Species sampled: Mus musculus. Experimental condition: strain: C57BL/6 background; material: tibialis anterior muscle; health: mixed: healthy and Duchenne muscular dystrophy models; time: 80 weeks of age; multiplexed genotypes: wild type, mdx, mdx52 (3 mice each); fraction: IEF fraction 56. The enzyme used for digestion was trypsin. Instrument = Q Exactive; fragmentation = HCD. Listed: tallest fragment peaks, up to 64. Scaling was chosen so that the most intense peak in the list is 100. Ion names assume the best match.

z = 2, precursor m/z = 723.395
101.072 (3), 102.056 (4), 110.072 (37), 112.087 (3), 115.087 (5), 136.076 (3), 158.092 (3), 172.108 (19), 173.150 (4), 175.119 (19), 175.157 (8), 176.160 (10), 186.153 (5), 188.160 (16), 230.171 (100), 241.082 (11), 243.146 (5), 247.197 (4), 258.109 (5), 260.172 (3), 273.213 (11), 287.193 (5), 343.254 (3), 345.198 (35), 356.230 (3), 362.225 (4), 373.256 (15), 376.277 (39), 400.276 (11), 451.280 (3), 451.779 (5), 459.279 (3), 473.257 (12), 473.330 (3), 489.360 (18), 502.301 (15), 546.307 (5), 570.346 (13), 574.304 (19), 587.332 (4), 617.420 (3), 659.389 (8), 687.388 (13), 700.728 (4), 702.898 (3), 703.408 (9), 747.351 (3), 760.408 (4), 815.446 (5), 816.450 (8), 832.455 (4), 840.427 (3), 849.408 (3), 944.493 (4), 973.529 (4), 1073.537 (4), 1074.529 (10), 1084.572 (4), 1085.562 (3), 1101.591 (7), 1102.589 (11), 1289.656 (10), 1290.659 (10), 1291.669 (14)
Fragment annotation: none
Top candidate: no confident match
Neutral mass: 1444.775 Da